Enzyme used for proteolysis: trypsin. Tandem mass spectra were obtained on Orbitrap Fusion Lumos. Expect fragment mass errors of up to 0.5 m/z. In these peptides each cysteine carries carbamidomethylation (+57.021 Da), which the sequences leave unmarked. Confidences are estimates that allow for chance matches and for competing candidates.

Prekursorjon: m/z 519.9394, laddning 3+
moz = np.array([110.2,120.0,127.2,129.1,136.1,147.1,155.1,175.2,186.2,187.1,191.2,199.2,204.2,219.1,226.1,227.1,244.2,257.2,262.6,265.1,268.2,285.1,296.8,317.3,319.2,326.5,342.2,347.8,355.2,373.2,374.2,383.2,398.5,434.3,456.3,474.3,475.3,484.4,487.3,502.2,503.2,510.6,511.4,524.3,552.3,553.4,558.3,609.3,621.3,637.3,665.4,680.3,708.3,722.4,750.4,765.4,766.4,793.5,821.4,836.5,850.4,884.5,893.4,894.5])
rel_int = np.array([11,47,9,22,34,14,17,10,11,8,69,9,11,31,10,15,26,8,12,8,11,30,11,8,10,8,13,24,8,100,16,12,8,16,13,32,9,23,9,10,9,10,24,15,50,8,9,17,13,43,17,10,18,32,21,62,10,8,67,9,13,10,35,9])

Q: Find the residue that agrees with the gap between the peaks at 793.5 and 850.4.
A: Gap 56.9: glycine (G), residue mass 57.0.

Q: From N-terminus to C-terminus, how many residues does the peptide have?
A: 15 residues long.

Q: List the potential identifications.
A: FHGPIIGAGAYTPEK (almost certain)

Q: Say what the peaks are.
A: 147.1 = y1 | 373.2 = y3 | 474.3 = y4 | 637.3 = y5 | 319.2 = y5²⁺ | 708.3 = y6 | 765.4 = y7 | 383.2 = y7²⁺ | 836.5 = y8 | 893.4 = y9 | 285.1 = b2 | 342.2 = b3 | 552.3 = b5 | 665.4 = b6 | 722.4 = b7 | 793.5 = b8 | 850.4 = b9 | 129.1 = y1-H2O | 355.2 = y3-H2O | 456.3 = y4-H2O | 257.2 = a2 | 524.3 = a5 | 110.2 = imm(H) | 120.0 = imm(F) | 136.1 = imm(Y) | 374.2 = y3 13C | 475.3 = y4 13C | 553.4 = b5 13C | 766.4 = y7 13C | 894.5 = y9 13C

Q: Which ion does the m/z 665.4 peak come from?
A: What appears at m/z 665.4 is b6, namely the first 6 residues (FHGPII), charge 1+.

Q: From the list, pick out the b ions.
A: b2, b3, b5, b6, b7, b8 and b9.

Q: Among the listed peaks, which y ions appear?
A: y1, y3, y4, y5, y6, y7, y8 and y9.

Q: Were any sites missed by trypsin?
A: Missed cleavages: none.